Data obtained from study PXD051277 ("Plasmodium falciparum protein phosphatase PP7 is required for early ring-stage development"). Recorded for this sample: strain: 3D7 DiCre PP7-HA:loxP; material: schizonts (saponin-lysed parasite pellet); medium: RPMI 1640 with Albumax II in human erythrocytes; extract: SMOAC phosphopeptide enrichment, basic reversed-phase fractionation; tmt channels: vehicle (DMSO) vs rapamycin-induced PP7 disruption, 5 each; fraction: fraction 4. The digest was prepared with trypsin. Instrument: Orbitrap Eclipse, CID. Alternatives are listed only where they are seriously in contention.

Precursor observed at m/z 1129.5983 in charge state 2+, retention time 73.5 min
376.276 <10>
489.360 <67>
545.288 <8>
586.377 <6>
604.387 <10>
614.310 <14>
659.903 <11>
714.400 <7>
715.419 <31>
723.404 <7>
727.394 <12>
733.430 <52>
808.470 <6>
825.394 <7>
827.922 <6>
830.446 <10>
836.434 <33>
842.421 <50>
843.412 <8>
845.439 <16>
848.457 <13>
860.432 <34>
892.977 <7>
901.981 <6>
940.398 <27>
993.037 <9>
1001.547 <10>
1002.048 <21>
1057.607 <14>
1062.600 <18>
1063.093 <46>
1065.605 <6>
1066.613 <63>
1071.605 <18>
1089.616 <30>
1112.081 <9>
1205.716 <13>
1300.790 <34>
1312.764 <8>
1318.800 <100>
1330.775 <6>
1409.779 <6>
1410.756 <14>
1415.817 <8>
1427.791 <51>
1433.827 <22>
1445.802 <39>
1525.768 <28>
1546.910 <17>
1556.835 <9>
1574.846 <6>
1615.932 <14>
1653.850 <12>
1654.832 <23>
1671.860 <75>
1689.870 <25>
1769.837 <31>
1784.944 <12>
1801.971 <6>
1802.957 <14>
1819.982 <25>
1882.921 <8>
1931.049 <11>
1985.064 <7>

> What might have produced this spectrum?
1) (tmt)-SNNS(ph)IDLK(tmt)DEDIK(tmt) (high)

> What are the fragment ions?
y1 = 376.276; y2 = 489.360; b3 = 545.288; y3-H2O = 586.377; y3 = 604.387; b4-H3PO4 = 614.310; y7^2+ = 659.903; b9-H3PO4^2+ = 714.400; y4-H2O = 715.419; b5-H3PO4 = 727.394; y4 = 733.430; y10-H3PO4^2+ = 808.470; y5-H2O = 830.446; b11-H3PO4^2+ = 836.434; b6-H3PO4 = 842.421; y5 = 848.457; b12-H3PO4^2+ = 892.977; b6 = 940.398; y6 = 1205.716; y7-H2O = 1300.790; b8-H3PO4 = 1312.764; y7 = 1318.800; y8-H2O = 1415.817; b9-H3PO4 = 1427.791; y8 = 1433.827; b9 = 1525.768; y9 = 1546.910; b10-H3PO4 = 1556.835; y10-H3PO4 = 1615.932; b11-H3PO4 = 1671.860; b11 = 1769.837; b12-H3PO4 = 1784.944; b12 = 1882.921

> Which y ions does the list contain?
y1, y2, y3, y4, y5, y6, y7, y8 and y9.

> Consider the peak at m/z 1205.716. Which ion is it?
The peak at m/z 1205.716 is y6: the last 6 residues (KDEDIK), charge 1+.

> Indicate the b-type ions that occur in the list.
b3, b6, b9, b11 and b12.

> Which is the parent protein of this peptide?
Regulator of chromosome condensation, putative (PF3D7_0711500, C0H4M6), residues 187 to 199.